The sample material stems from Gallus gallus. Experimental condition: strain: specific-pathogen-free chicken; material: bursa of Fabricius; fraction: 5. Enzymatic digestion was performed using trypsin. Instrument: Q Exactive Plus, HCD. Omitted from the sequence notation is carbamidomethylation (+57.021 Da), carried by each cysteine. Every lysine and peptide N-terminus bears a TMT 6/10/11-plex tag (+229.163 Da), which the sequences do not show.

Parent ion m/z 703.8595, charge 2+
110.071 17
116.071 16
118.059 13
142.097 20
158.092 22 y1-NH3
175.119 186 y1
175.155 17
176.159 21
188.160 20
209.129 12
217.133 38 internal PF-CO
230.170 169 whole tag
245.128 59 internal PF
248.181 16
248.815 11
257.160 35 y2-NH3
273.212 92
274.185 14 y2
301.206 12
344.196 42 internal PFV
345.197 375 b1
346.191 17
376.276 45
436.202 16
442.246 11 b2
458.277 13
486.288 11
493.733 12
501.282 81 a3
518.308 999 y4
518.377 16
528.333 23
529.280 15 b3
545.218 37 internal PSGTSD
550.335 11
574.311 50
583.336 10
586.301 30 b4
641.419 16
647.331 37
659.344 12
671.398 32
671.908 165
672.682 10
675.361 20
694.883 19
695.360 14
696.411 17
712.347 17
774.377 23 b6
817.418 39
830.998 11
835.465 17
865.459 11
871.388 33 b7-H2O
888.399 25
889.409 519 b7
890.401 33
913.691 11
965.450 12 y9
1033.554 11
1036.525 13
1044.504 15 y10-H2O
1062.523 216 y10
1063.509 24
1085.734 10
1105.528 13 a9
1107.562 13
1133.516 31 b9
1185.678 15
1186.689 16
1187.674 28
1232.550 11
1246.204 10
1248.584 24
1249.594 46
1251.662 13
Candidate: DPSGTSDPFVR, secure
Theoretical neutral mass: 1405.7040 Da
Precursor error: +0.3 ppm
Matched intensity: 71%
Cleavages seen: 8 of 10
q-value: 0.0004
Neutral mass: 1405.704 Da
Order not fixed by the main ion series: T5-S6, P8-F9